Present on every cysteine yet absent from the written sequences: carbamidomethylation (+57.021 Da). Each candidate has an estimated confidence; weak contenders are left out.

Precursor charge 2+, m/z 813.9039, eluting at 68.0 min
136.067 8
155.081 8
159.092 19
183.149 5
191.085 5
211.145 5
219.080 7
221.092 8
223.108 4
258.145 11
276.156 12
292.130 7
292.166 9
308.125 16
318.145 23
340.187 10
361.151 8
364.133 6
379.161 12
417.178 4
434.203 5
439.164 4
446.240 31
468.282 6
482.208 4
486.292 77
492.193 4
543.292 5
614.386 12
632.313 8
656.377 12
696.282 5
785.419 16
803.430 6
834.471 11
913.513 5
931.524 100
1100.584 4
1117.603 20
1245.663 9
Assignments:
m/z 276.16: y2 +EK
m/z 486.29: y4 +PI
m/z 614.39: y5 +K
m/z 834.47: y7 +GY
m/z 931.52: y8 +P
m/z 1117.60: y9 +W
m/z 1245.66: y11 +GA
m/z 219.08: b2 +MS
m/z 439.16: b4 +YG
m/z 696.28: b6 +AW
m/z 258.15: y2-18
m/z 468.28: y4-18
m/z 913.51: y8-18
m/z 1100.58: y9-17
m/z 364.13: b3-18
m/z 492.19: b5-18
m/z 191.09: a2
m/z 155.08: internal PG
m/z 183.15: internal PI-28
m/z 211.15: internal PI
m/z 221.09: internal YG
m/z 292.13: internal YGA
m/z 292.17: internal YK
m/z 308.13: internal SYG
m/z 318.15: internal PGY
m/z 340.19: internal PIE
m/z 379.16: internal SYGA
m/z 446.24: internal PGYK
m/z 543.29: internal PGYKP
m/z 656.38: internal PGYKPI
m/z 159.09: immonium W
Call: MSYGAWPGYKPIEK
Reliability: 0.99
Bond coverage: 9 of 13
Protein: Protein FAM154B (g.17427, A0A1B6FNK7)
Residues: 99-112
Order taken from the database: M1-S2, G8-Y9, P11-I12, E13-K14

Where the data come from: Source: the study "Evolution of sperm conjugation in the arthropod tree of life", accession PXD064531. Protein cleavage by trypsin. Instrument for these spectra: Orbitrap Fusion Lumos.